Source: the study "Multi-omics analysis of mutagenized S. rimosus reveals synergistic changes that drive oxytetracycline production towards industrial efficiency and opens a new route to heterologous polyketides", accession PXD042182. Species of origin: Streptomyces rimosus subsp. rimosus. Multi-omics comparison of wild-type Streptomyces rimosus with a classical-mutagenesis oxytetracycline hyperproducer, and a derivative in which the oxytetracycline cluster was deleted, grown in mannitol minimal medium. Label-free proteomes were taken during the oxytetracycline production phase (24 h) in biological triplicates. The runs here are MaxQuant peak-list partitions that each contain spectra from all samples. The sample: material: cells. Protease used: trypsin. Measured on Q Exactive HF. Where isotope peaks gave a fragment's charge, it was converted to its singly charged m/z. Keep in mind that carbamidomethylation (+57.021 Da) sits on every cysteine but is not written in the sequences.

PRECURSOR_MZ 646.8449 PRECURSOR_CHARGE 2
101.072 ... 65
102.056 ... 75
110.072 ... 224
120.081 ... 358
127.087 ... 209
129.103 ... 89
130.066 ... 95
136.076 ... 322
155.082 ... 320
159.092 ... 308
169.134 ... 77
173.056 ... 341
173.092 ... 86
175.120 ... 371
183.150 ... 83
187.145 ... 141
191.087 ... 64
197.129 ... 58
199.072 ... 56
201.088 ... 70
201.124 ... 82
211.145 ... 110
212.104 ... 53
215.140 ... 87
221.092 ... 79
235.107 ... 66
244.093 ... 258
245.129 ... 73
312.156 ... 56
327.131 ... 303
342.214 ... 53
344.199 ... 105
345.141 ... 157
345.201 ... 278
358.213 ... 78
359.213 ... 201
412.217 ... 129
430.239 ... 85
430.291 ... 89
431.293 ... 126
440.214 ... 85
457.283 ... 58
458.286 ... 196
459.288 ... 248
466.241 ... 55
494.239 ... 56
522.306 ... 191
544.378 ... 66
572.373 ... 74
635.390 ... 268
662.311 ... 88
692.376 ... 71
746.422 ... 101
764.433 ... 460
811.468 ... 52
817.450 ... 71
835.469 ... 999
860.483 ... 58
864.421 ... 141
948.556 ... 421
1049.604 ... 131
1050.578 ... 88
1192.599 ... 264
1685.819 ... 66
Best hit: DGATLAELYALR (prob. 99%)
Modifications: none | Elemental formula: C57H93N15O19 | Cleavages seen: 8 of 11 | Species: Streptomyces rimosus | Observed mass: 1291.675 Da
Annotation:
101.072 ... 65 <?>
102.056 ... 75 <immonium E>
110.072 ... 224 <?>
120.081 ... 358 <?>
127.087 ... 209 <?>
129.103 ... 89 <?>
130.066 ... 95 <?>
136.076 ... 322 <immonium Y>
155.082 ... 320 <internal AT-H2O>
159.092 ... 308 <?>
169.134 ... 77 <?>
173.056 ... 341 <b2>
173.092 ... 86 <internal AT>
175.120 ... 371 <y1>
183.150 ... 83 <?>
187.145 ... 141 <internal TL-CO>
191.087 ... 64 <?>
197.129 ... 58 <internal TL-H2O>
199.072 ... 56 <?>
201.088 ... 70 <internal AE>
201.124 ... 82 <?>
211.145 ... 110 <?>
212.104 ... 53 <?>
215.140 ... 87 <internal TL>
221.092 ... 79 <?>
235.107 ... 66 <internal YA>
244.093 ... 258 <b3>
245.129 ... 73 <?>
312.156 ... 56 <?>
327.131 ... 303 <b4-H2O>
342.214 ... 53 <y3-NH3>
344.199 ... 105 <?>
345.141 ... 157 <b4>
345.201 ... 278 <?>
358.213 ... 78 <?>
359.213 ... 201 <?>
412.217 ... 129 <?>
430.239 ... 85 <?>
430.291 ... 89 <?>
431.293 ... 126 <?>
440.214 ... 85 <b5-H2O>
457.283 ... 58 <?>
458.286 ... 196 <?>
459.288 ... 248 <?>
466.241 ... 55 <?>
494.239 ... 56 <?>
522.306 ... 191 <y4>
544.378 ... 66 <?>
572.373 ... 74 <?>
635.390 ... 268 <y5>
662.311 ... 88 <?>
692.376 ... 71 <?>
746.422 ... 101 <y6-H2O>
764.433 ... 460 <y6>
811.468 ... 52 <?>
817.450 ... 71 <?>
835.469 ... 999 <y7>
860.483 ... 58 <?>
864.421 ... 141 <?>
948.556 ... 421 <y8>
1049.604 ... 131 <y9>
1050.578 ... 88 <?>
1192.599 ... 264 <?>
1685.819 ... 66 <?>